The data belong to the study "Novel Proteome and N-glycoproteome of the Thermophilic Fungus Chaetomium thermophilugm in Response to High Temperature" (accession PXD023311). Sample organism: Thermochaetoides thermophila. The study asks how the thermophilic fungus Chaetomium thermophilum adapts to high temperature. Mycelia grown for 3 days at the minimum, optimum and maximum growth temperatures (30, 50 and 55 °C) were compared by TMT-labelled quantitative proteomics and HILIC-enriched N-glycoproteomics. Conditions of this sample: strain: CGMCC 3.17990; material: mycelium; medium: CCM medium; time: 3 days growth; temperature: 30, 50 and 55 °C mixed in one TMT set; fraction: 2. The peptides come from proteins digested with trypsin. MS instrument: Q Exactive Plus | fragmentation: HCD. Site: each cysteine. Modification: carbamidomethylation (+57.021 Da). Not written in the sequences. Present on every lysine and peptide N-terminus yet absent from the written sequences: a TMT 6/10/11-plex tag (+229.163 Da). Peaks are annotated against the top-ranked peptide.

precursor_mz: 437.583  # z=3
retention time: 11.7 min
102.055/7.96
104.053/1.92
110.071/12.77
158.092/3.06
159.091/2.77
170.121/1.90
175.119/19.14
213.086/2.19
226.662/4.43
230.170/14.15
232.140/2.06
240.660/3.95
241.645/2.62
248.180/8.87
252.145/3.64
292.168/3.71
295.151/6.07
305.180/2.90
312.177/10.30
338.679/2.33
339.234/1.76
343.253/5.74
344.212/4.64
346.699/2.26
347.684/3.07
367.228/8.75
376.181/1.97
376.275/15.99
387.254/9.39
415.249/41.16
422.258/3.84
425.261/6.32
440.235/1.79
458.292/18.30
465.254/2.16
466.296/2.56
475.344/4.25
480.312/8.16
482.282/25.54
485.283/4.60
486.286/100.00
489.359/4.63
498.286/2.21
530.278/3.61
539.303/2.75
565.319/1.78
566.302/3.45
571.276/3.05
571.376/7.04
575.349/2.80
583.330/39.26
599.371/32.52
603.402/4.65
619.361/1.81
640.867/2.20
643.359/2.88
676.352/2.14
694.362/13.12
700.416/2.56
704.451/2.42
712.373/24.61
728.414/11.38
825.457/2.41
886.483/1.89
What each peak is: [(175.119, "y1"), (312.177, "y2"), (425.261, "y3"), (482.282, "y4"), (241.645, "y4 2+"), (583.330, "y5"), (292.168, "y5 2+"), (712.373, "y6"), (825.457, "y7"), (344.212, "b2"), (415.249, "b3"), (486.286, "b4"), (599.371, "b5"), (728.414, "b6"), (886.483, "b8"), (158.092, "y1-NH3"), (295.151, "y2-NH3"), (465.254, "y4-NH3"), (565.319, "y5-H2O"), (566.302, "y5-NH3"), (694.362, "y6-H2O"), (347.684, "y6-H2O 2+"), (440.235, "y8-NH3 2+"), (387.254, "a3"), (458.292, "a4"), (571.376, "a5"), (700.416, "a6"), (102.055, "E immonium"), (110.071, "H immonium"), (230.170, "tag ion")]
Possible sequences:
1) GGAALETGLHR, almost certain
Chemical formula: C53[13C]4H96N17[15N]O17
Intensity explained: 77%
Cleavages seen: 9 of 10
Protein: uridine/cytidine kinase (CTHT_0039360, G0S493)
Protein positions: 337-347
Species: Chaetomium thermophilum